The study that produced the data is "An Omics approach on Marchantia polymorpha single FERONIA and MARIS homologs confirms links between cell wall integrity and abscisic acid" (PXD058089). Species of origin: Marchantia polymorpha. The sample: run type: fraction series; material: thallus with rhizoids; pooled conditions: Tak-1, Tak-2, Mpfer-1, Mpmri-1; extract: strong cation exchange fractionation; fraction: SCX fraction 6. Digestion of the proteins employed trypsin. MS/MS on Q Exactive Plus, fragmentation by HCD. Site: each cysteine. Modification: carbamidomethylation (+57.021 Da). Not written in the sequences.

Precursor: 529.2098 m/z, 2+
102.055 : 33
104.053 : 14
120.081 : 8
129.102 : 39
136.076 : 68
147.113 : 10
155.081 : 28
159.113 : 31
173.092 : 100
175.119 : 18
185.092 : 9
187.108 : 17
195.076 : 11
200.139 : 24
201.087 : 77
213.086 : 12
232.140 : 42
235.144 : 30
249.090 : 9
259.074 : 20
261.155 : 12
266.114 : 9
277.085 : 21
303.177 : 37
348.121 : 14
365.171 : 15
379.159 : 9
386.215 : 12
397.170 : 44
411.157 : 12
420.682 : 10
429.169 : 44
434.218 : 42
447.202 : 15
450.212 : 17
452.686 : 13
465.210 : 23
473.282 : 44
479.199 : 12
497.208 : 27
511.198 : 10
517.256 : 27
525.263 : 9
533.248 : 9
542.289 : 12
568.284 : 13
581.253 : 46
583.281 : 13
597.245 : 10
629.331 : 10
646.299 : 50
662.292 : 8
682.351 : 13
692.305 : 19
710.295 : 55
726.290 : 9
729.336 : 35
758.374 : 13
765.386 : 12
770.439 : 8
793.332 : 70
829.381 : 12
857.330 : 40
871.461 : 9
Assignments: 175.119 (y1), 232.140 (y2), 303.177 (y3), 434.218 (y4), 581.253 (y5), 710.295 (y6), 857.330 (y7), 429.169 (y7^2+), 201.087 (b2), 348.121 (b3), 517.256 (y5-CH4SO), 646.299 (y6-CH4SO), 793.332 (y7-CH4SO), 397.170 (y7-CH4SO^2+), 173.092 (a2), 497.208 (parent-CH4SO^2+), 102.055 (imm(E)), 104.053 (imm(M))
Top hit: AEM[Oxidation]EM[Oxidation]MAGR
ID confidence: tentative, 60%
Other contenders: AEM[Oxidation]EMM[Oxidation]AGR, tentative, 40%
The fragments leave the site open.